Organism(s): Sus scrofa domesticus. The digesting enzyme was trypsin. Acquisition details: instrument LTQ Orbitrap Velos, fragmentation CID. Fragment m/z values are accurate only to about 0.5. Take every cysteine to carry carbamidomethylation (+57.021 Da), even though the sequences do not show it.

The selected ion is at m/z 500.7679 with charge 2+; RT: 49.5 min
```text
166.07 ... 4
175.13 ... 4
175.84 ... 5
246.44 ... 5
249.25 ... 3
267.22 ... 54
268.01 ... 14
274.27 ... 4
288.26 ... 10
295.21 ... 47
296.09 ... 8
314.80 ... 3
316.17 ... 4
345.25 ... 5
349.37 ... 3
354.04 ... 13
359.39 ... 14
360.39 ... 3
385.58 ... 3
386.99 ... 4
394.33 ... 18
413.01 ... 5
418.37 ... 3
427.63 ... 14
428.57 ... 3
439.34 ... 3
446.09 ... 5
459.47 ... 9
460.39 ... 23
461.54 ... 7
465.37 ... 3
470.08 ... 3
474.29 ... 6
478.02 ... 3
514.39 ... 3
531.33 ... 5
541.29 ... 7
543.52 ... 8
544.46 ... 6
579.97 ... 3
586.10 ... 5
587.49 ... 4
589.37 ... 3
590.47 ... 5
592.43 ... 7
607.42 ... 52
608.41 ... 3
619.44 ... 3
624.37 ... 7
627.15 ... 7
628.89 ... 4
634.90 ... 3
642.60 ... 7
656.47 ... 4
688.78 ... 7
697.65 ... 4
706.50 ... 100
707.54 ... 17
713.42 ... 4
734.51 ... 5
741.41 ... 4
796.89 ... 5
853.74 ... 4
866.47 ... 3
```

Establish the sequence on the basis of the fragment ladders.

The precursor ion at m/z 500.7679 carries charge 2+, so its neutral mass is 999.521 Da.

Beginning at water plus a proton (19.018), read the y ions from the C-terminus:
y1 175.13: +156.11 = R
y2 288.26: +113.13 = L/I
y3 359.39: +71.13 = A
y4 460.39: +101.00 = T
y5 607.42: +147.03 = maybe F, or M(+15.99)
y6 706.50: +99.08 = V
Subtracting the last y ion from MH+: 294.03 = a mass that would fit F + F, or F + M(+15.99), or M + Y, or M(+15.99) + M(+15.99)

The b ions, taken from the N-terminus, build up from a proton (1.007):
b2 295.21: +294.20 = a mass that would fit F + F, or F + M(+15.99), or M + Y, or M(+15.99) + M(+15.99)
b3 394.33: +99.12 = V
b4 541.29: +146.96 = maybe F, or M(+15.99)
b6 713.42: +172.13 = a mass that would fit A + T, or D + G
Delta mass, final b ion to full peptide (MH+ minus water): 269.10 = a mass that would fit L/I + R

Partial sequence: <gap 294.20>V<gap 146.96>TALR. L stands for leucine or isoleucine, which have the same mass.

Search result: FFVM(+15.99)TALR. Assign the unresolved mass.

- FF: calculated 294.137, observed 294.20
- M(+15.99): calculated 147.035, observed 146.96
Total: 999.521 Da calculated, 999.521 Da from the precursor.

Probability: 99%
Fragment annotation:
- 706.50: y6+
- 267.22: a2+
- 607.42: y5+
- 295.21: b2+
- 460.39: y4+
- 394.33: b3+
- 707.54: y6+ isotope
- 359.39: y3+
- 427.63: y7++
- 354.04: y6++
- 288.26: y2+
- 541.29: b4+
- 624.37: b5-H2O+
- 461.54: y4+ isotope
- 175.13: y1+
- 713.42: b6+
- 608.41: y5+ isotope
- 589.37: y5-H2O+
- 360.39: y3+ isotope